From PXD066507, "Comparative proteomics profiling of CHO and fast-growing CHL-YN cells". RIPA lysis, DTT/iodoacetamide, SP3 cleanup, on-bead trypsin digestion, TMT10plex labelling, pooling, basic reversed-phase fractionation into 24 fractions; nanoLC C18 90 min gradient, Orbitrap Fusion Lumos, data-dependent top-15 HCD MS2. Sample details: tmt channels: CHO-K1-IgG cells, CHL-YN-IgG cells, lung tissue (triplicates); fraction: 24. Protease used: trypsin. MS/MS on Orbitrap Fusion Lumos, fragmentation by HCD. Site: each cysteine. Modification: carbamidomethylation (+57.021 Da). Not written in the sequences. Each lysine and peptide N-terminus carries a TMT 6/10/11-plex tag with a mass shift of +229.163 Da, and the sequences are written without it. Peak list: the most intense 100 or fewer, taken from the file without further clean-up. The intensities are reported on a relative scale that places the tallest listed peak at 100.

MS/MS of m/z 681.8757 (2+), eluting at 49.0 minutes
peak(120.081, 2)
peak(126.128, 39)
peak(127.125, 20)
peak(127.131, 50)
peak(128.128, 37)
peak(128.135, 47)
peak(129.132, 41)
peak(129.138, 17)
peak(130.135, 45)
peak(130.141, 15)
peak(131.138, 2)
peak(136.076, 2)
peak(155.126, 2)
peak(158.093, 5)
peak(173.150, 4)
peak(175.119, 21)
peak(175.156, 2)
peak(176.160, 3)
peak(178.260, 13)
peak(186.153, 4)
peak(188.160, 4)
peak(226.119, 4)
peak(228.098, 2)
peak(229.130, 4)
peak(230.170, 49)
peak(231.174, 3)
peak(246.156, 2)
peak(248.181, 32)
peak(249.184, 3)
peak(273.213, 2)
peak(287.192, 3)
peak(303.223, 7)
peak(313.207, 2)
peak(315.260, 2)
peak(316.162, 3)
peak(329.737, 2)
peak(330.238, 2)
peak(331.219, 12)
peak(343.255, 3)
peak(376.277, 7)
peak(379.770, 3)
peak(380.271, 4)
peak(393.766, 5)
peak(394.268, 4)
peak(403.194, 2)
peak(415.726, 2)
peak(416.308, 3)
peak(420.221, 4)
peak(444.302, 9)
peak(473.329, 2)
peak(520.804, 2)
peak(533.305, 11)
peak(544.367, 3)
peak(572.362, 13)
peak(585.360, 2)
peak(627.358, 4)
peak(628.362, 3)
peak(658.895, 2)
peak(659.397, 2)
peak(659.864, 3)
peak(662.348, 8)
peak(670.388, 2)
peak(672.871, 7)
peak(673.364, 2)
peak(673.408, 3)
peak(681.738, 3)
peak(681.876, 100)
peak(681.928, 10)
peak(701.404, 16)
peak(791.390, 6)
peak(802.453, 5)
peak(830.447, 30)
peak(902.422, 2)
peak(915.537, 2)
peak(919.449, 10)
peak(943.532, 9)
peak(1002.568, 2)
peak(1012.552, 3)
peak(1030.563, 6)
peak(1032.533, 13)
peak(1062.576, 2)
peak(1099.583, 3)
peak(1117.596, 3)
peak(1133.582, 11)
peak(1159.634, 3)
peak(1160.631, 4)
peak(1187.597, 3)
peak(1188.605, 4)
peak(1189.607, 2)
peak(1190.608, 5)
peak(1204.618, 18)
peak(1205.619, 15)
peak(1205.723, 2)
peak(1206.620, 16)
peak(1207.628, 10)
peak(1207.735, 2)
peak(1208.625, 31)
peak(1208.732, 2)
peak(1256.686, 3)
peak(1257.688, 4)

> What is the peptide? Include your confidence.
TLQEELSSAR
Est. probability: 99%

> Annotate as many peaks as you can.
175.119 -> y1 | 246.156 -> y2 | 420.221 -> y4 | 533.305 -> y5 | 662.348 -> y6 | 791.390 -> y7 | 919.449 -> y8 | 1032.533 -> y9 | 331.219 -> b1 | 444.302 -> b2 | 572.362 -> b3 | 701.404 -> b4 | 830.447 -> b5 | 943.532 -> b6 | 1030.563 -> b7 | 1117.596 -> b8 | 158.093 -> y1-17 | 229.130 -> y2-17 | 316.162 -> y3-17 | 403.194 -> y4-17 | 902.422 -> y8-17 | 1012.552 -> b7-18 | 1099.583 -> b8-18 | 303.223 -> a1 | 416.308 -> a2 | 544.367 -> a3 | 673.408 -> a4 | 802.453 -> a5 | 915.537 -> a6 | 1002.568 -> a7 | 672.871 -> p-18^2 | 673.364 -> p-17^2 | 681.876 -> p^2 | 230.170 -> tag ion | 126.128 -> reporter | 127.125 -> reporter | 127.131 -> reporter | 128.128 -> reporter | 128.135 -> reporter | 129.132 -> reporter | 129.138 -> reporter | 130.135 -> reporter | 130.141 -> reporter | 131.138 -> reporter | 231.174 -> tag ion iso1